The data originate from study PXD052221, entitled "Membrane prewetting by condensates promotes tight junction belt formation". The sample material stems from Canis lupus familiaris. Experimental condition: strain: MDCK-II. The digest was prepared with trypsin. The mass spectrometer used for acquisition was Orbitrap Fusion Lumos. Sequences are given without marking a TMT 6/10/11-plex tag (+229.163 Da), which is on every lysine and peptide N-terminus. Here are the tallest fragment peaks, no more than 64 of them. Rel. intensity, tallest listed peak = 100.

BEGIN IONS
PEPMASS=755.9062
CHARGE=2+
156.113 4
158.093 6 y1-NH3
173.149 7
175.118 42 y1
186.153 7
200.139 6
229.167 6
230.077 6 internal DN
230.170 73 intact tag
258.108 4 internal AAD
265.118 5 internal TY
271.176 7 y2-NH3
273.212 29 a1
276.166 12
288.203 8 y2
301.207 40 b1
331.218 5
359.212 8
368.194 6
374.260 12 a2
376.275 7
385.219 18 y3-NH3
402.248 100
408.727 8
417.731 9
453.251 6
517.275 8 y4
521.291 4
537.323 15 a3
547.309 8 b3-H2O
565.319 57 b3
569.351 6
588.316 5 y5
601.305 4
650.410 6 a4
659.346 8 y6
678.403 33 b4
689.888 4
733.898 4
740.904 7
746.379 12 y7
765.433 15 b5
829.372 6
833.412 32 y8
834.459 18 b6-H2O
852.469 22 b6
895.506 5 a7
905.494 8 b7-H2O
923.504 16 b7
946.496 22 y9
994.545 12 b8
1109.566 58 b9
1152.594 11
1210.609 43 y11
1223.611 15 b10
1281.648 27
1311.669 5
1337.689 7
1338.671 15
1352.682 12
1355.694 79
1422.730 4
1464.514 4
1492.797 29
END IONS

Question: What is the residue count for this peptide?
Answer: It contains 12 residues.

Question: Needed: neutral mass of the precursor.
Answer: Neutral mass: 1509.798 Da; formula: (m/z − 1.00728) × 2.

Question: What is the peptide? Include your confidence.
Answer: ATYISSAADNIR
P(correct): 99%

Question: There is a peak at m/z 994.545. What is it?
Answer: m/z 994.545 corresponds to b8, i.e. the first 8 residues (ATYISSAA), charge 1+.